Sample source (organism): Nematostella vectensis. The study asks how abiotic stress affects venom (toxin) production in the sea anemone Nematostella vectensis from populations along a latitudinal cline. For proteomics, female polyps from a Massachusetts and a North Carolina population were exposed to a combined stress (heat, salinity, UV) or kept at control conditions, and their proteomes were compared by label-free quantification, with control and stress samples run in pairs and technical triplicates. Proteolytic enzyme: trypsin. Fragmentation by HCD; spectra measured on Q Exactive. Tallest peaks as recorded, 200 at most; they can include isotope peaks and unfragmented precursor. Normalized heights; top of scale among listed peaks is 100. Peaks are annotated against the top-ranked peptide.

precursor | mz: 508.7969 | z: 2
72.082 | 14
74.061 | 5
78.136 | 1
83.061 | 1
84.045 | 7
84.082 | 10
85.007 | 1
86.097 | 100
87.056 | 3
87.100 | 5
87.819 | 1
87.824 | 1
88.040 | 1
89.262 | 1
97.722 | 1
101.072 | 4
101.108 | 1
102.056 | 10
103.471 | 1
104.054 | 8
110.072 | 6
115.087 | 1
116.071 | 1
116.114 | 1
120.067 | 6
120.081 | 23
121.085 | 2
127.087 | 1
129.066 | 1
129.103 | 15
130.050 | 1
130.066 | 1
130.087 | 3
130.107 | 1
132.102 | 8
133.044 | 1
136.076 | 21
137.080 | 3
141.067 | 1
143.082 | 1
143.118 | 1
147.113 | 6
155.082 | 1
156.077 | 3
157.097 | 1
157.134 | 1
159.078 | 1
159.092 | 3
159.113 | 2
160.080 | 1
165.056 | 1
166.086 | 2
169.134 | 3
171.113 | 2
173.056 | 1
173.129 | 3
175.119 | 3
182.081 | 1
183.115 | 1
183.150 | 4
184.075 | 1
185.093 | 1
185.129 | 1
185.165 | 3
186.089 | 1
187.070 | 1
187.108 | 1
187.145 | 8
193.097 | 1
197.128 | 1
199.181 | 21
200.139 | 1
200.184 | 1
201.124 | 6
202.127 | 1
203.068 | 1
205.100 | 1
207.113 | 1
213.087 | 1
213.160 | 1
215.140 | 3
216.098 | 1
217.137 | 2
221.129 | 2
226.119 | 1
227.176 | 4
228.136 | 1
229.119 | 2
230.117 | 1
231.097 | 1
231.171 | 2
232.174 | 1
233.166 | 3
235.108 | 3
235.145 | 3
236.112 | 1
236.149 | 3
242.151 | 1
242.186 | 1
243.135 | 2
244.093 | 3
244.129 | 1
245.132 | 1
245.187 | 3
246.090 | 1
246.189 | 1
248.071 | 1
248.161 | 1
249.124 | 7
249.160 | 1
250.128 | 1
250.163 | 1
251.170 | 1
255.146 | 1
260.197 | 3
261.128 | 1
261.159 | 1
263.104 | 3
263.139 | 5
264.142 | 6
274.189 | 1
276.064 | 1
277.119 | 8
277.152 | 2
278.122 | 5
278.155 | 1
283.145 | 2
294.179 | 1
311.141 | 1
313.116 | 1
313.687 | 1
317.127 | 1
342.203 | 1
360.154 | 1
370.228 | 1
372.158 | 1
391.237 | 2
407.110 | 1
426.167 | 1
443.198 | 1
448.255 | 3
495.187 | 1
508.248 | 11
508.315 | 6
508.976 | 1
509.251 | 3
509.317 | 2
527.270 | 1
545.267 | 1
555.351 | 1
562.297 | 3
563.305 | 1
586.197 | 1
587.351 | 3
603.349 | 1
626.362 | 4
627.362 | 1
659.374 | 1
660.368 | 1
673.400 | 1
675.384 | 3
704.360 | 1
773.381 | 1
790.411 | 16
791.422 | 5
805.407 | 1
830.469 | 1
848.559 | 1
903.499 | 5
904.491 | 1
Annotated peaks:
147.11  y1 +K
294.18  y2 +F
391.24  y3 +P
448.26  y4 +G
562.30  y5 +N
675.38  y6 +L
790.41  y7 +D
903.50  y8 +I
227.18  b2 +II
342.20  b3 +D
626.36  b6 +LNG
129.10  y1-H2O
130.09  y1-NH3
277.15  y2-NH3
545.27  y5-NH3
773.38  y7-NH3
199.18  a2
127.09  internal GP-CO
155.08  internal GP
200.14  internal LN-CO
201.12  internal ID-CO
228.14  internal LN
229.12  internal ID
84.08  K-NH3 immonium
86.10  L/I immonium
87.06  N immonium
88.04  D immonium
101.11  K immonium
120.08  F immonium
87.10  L/I immonium isotope
121.09  F immonium isotope
200.18  a2 isotope
202.13  internal ID-CO isotope
563.31  y5 isotope
627.36  b6 isotope
791.42  y7 isotope
Assignment: IIDLNGPFK
P(correct): 0.95
Alternatives: none close
PTMs: none
Theoretical neutral mass: 1015.5702 Da
Explained intensity: 46%
Backbone bonds with an ion: 8 of 8
Observed mass: 1015.579 Da
Order not shown by the fragments: none